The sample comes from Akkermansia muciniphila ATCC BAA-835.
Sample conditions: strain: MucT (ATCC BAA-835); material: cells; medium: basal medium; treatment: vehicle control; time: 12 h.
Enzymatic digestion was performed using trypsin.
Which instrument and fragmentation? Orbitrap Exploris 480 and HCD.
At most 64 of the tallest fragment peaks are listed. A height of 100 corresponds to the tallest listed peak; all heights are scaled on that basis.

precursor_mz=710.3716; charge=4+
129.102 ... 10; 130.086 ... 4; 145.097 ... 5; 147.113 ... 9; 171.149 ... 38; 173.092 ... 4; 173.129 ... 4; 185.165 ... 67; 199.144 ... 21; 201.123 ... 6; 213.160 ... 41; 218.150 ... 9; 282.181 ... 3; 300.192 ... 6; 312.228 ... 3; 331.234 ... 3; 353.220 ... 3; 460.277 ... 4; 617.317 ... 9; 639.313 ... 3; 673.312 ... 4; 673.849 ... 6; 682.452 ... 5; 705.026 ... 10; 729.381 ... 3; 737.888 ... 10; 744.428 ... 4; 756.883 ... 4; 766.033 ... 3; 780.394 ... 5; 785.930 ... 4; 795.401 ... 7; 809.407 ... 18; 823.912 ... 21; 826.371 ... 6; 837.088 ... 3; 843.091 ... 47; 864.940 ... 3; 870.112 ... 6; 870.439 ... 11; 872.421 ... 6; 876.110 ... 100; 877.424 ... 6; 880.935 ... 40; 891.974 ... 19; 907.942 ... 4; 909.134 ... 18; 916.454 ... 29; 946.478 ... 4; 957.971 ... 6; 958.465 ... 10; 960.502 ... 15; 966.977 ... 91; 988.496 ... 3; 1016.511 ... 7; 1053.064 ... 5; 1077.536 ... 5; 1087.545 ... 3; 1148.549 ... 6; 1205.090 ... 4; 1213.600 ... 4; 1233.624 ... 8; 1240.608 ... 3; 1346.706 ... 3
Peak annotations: 147.113 = y1 +K, 218.150 = y2 +A, 331.234 = y3 +I, 460.277 = y4 +E, 744.428 = y7 +AVN, 988.496 = y9 +ED, 785.930 = y14^2, 891.974 = y16^2 +PD, 960.502 = y17^2 +H, 1053.064 = y19^2 +GK, 780.394 = y21^3 +CM, 1213.600 = y22^2 +S, 809.407 = y22^3, 843.091 = y23^3 +T, 876.110 = y24^3 +V, 909.134 = y25^3 +V, 213.160 = b2 +IV, 312.228 = b3 +V, 129.102 = y1-18, 130.086 = y1-17, 201.123 = y2-17, 1205.090 = y22-17^2, 185.165 = a2
Candidate peptides:
* IVVTSCMGKHPDRKQAVEDAVNEIAK - confident
Mods: none | Molecular formula: C120H204N36O39S2 | Calculated mass: 2837.4528 Da | Precursor error: +1.6 ppm | Intensity explained: 49% | Cleavages seen: 15 of 25 | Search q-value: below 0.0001 | Protein's organism: Akkermansia muciniphila | Stretches of unproven order: C6-M7, G8-K9, P11-D12, R13-V17, E18-D19, A20-N22
Likely interfering peptide: VVTANGDQLGVMNTRDALEK (3+, m/z 711.04): 199.144 = b2, 300.192 = b3, 1077.536 = y9, 1233.624 = y11, 1346.706 = y12